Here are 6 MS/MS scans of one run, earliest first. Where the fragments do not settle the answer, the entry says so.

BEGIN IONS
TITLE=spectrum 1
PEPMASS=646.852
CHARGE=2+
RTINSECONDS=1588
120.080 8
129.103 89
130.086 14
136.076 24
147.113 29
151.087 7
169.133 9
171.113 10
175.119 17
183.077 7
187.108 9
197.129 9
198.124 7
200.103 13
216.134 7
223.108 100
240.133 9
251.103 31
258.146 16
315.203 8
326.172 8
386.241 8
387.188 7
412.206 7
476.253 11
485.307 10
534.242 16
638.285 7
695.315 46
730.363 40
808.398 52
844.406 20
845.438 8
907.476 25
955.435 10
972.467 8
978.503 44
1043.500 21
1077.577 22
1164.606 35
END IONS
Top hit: KSVAVLGSGTMSR
Confidence: 0.99
PTMs: none
Annotation:
| m/z | ion |
|---|---|
| 175.119 | y1 |
| 198.124 | b2-H2O |
| 216.134 | b2 |
| 240.133 | int(SVA-H2O) |
| 258.146 | int(SVA) |
| 315.203 | b3 |
| 386.241 | b4 |
| 485.307 | b5 |
| 534.242 | y5-NH3 |
| 638.285 | y6 |
| 695.315 | y7 |
| 808.398 | y8 |
| 907.476 | y9 |
| 978.503 | y10 |
| 1077.577 | y11 |
| 1164.606 | y12 |

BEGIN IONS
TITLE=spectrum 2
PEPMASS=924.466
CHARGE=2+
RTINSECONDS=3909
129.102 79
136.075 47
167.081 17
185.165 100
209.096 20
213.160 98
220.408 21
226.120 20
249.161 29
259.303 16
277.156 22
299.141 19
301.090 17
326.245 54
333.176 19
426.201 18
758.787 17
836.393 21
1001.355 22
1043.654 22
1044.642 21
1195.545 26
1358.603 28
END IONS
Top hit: VIIYYKDDATAFNGEK selected as M+1
Confidence: 0.90
PTMs: none
Annotation:
| m/z | ion |
|---|---|
| 129.102 | y1-H2O |
| 136.075 | Imm-Y |
| 185.165 | a2 |
| 213.160 | b2 |
| 249.161 | int(IY-CO) |
| 277.156 | int(IY) |
| 326.245 | b3 |
| 333.176 | y3 |
| 1195.545 | y11 |
| 1358.603 | y12 |

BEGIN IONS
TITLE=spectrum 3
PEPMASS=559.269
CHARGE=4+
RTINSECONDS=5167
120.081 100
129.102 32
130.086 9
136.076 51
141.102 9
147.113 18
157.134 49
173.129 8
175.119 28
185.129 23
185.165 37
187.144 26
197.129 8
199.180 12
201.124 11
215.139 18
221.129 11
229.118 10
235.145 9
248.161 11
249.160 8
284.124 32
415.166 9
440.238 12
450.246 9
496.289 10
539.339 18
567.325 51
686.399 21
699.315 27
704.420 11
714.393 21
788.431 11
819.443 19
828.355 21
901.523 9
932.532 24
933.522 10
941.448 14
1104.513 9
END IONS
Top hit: RPELGFPANM(+15.99)YLEGSDQHR selected as M+1
Confidence: 0.90
PTMs: oxidation on M10
Annotation:
| m/z | ion |
|---|---|
| 120.081 | Imm-F |
| 136.076 | Imm-Y |
| 175.119 | y1 |
| 440.238 | y3 |
| 496.289 | b4 |
| 699.315 | y6 |
| 828.355 | y7 |
| 941.448 | y8 |
| 1104.513 | y9 |

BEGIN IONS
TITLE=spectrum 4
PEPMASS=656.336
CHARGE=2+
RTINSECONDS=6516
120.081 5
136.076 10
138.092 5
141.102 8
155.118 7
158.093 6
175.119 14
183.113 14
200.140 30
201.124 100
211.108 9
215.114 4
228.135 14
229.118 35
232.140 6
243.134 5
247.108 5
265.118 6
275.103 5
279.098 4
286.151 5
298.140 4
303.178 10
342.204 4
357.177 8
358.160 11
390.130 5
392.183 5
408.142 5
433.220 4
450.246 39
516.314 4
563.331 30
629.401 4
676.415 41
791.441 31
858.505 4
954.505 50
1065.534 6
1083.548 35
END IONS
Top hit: NLEYDLIFAGR selected as M+1
Confidence: 0.45
Also possible: N(+0.98)LEYDLIFAGR [0.45]
Annotation, taking the likeliest candidate:
| m/z | ion |
|---|---|
| 120.081 | Imm-F |
| 136.076 | Imm-Y |
| 158.093 | y1-NH3 |
| 175.119 | y1 |
| 200.140 | a2 |
| 201.124 | int(DL-CO) |
| 211.108 | b2-NH3 |
| 215.114 | y2-NH3 |
| 228.135 | b2 |
| 229.118 | int(DL) |
| 232.140 | y2 |
| 243.134 | int(LE) |
| 279.098 | int(YD) |
| 286.151 | y3-NH3 |
| 303.178 | y3 |
| 342.204 | int(DLI) |
| 357.177 | b3 |
| 390.130 | int(EYD-H2O) |
| 392.183 | int(YDL) |
| 408.142 | int(EYD) |
| 433.220 | y4-NH3 |
| 450.246 | y4 |
| 563.331 | y5 |
| 676.415 | y6 |
| 791.441 | y7 |
| 954.505 | y8 |
| 1065.534 | y9-H2O |
| 1083.548 | y9 |

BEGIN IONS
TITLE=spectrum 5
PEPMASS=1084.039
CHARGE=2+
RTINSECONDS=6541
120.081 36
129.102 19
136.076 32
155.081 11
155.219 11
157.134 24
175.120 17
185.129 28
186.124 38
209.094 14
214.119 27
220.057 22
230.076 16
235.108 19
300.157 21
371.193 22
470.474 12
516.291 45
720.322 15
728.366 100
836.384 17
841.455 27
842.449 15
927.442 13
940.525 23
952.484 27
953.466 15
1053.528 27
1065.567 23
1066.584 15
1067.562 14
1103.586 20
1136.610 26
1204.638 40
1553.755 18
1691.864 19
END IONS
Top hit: ALADIEGYETYVIPDNIGGR selected as M+1
Confidence: 0.99
PTMs: none
Annotation:
| m/z | ion |
|---|---|
| 136.076 | Imm-Y |
| 157.134 | a2 |
| 175.120 | y1 |
| 185.129 | b2 |
| 230.076 | int(DN) |
| 300.157 | int(LAD) |
| 371.193 | b4 |
| 516.291 | y5 |
| 728.366 | y7 |
| 841.455 | y8 |
| 940.525 | y9 |
| 1103.586 | y10 |
| 1204.638 | y11 |
| 1553.755 | y14 |

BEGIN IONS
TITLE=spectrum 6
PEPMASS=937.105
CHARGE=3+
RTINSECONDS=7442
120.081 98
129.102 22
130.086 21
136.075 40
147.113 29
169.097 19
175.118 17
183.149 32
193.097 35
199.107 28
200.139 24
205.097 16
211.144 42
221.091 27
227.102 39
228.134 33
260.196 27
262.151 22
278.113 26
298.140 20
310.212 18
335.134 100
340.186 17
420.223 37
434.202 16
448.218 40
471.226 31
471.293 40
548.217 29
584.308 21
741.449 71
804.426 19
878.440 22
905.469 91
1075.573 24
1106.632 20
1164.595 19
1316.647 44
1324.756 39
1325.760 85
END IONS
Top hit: MQGYN(+0.98)VFQPMGFDAFGLPAENYAIK
Confidence: 0.35
Also possible: MQ(+0.98)GYNVFQPMGFDAFGLPAENYAIK [0.10]; MQGYNVFQ(+0.98)PMGFDAFGLPAENYAIK [0.10]; MQGYNVFQPMGFDAFGLPAENYAIK selected as M+1 [0.05]
Annotation, taking the likeliest candidate:
| m/z | ion |
|---|---|
| 120.081 | Imm-F |
| 129.102 | y1-H2O |
| 130.086 | y1-NH3 |
| 136.075 | Imm-Y |
| 147.113 | y1 |
| 260.196 | y2 |
| 298.140 | int(PAE) |
| 548.217 | int(PMGFD) |
| 905.469 | y8 |
| 1075.573 | y10 |

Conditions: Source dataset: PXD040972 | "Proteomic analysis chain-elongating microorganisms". Digestion of the proteins employed trypsin. Acquisition details: instrument Q Exactive, fragmentation HCD.